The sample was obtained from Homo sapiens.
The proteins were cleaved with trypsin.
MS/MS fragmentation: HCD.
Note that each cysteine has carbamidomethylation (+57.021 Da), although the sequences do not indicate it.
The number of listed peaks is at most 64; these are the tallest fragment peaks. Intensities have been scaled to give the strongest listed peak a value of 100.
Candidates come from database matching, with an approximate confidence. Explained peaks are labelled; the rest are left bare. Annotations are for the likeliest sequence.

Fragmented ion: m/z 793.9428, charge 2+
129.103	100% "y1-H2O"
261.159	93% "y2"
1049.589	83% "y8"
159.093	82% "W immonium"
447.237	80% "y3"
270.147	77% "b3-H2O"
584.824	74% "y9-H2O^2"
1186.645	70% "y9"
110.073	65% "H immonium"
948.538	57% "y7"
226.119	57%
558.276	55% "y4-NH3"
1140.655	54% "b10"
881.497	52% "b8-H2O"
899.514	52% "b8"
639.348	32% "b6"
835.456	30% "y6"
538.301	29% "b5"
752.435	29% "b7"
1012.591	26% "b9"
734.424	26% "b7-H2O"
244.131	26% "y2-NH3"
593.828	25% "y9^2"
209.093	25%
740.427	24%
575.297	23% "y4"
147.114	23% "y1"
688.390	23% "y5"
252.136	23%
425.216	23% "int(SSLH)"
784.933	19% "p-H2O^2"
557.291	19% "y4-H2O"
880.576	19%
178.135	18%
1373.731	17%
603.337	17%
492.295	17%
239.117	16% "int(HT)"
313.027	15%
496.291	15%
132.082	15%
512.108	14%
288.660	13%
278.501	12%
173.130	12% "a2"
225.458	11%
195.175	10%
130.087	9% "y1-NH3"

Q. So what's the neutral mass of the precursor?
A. 1585.871 Da; that is (m/z − 1.00728) times 2.

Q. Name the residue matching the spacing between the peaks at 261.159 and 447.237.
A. Delta = 186.078; match: tryptophan (W) (residue mass 186.079).

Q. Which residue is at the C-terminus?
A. Lysine, i.e. K.

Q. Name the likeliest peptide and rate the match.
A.
1. LSSLHTLFLQWNK 0.99

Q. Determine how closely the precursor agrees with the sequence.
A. With a calculated m/z of 793.9381, the error comes to +5.9 ppm.

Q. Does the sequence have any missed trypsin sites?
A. The peptide contains none.